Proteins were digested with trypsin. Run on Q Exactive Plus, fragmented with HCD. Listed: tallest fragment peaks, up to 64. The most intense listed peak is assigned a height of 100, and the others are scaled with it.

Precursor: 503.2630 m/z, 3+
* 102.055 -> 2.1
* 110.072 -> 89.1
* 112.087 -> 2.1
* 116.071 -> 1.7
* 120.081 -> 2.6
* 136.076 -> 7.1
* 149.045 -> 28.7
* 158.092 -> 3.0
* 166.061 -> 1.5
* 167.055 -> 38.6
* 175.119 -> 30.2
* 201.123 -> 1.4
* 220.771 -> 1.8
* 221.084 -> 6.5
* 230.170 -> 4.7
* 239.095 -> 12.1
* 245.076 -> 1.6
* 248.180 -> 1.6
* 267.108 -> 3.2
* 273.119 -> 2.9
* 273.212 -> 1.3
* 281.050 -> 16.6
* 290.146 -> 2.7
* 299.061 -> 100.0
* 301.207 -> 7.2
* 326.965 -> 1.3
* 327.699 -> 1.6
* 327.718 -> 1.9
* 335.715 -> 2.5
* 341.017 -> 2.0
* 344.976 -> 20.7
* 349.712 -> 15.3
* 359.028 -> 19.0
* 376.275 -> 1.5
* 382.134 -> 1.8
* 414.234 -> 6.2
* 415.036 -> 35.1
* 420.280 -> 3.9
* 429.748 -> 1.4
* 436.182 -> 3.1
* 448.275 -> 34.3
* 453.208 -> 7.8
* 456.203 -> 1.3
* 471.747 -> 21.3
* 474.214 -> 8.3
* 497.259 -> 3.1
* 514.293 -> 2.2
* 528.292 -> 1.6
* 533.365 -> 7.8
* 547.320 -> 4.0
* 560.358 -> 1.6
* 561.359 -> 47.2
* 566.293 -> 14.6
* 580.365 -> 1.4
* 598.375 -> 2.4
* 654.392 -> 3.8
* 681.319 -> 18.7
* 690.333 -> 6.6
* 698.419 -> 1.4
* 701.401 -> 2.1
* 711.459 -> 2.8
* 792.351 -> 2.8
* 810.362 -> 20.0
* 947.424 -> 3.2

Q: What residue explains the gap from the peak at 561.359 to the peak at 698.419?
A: Delta = 137.060; match: histidine (H) (residue mass 137.059).

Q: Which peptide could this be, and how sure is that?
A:
1) [TMT6plex]-AFIHEDIYDR (prob. 0.99)

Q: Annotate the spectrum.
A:
110.072	imm H
561.359	b3
448.275	b2
175.119	y1
471.747	b6 2+
810.362	y6
681.319	y5
349.712	b4 2+
566.293	y4
474.214	y7 2+
533.365	a3
453.208	y3
301.207	b1
136.076	imm Y
414.234	b5 2+
230.170	intact tag
420.280	a2
947.424	y7
267.108	int. HE
497.259	p-H2O 3+
436.182	y3-NH3
158.092	y1-NH3
273.119	y2-NH3
792.351	y6-H2O
290.146	y2
120.081	imm F
102.055	imm E
112.087	imm R-NH3
382.134	int. HED
528.292	b7 2+
245.076	int. ED
698.419	b4
273.212	a1